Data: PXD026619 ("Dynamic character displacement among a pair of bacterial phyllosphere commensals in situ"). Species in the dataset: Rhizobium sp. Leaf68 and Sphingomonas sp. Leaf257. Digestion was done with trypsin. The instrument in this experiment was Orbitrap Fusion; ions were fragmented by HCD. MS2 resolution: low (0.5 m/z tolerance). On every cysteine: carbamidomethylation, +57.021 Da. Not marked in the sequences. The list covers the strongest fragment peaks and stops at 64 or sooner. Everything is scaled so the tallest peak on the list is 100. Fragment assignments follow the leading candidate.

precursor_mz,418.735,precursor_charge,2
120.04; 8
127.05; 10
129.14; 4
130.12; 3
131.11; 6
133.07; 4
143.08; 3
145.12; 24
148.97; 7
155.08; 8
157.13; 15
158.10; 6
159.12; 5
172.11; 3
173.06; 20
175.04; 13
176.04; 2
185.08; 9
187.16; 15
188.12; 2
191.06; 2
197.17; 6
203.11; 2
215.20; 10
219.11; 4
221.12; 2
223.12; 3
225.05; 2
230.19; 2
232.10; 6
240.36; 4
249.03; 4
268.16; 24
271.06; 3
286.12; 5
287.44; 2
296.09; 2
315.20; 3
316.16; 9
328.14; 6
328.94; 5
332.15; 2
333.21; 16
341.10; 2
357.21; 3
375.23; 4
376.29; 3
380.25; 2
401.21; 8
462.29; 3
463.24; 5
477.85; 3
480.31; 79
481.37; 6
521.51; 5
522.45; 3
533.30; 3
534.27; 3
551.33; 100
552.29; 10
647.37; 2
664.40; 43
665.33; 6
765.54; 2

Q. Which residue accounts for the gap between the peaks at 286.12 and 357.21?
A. Difference 71.09, in line with alanine (A) (residue mass 71.04).

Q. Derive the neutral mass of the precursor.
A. Take the m/z, subtract 1.00728, multiply what remains by 2, and you get 835.455 Da.

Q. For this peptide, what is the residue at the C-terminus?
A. R, that is, arginine.

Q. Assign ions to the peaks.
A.
| m/z | ion |
|---|---|
| 120.04 | imm. F |
| 145.12 | a2+ |
| 155.08 | b2-H2O+ |
| 157.13 | y1-H2O+ |
| 173.06 | b2+ |
| 175.04 | y1+ |
| 215.20 | y2-NH3+ |
| 232.10 | y2+ |
| 268.16 | b3-H2O+ |
| 286.12 | b3+ |
| 315.20 | y3-H2O+ |
| 316.16 | y3-NH3+ |
| 333.21 | y3+ |
| 357.21 | b4+ |
| 462.29 | y4-H2O+ |
| 463.24 | y4-NH3+ |
| 480.31 | y4+ |
| 481.37 | y4+ iso1 |
| 533.30 | y5-H2O+ |
| 551.33 | y5+ |
| 552.29 | y5+ iso1 |
| 647.37 | y6-NH3+ |
| 664.40 | y6+ |
| 665.33 | y6+ iso1 |
| 765.54 | y7+ |

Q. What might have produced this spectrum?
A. ATLAFTGR
How sure: near certain, 99%
Also possible: none in contention

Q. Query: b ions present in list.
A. b2, b3 and b4.

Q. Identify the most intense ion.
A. m/z 551.33 corresponds to y5+, i.e. the last 5 residues (AFTGR), charge 1+.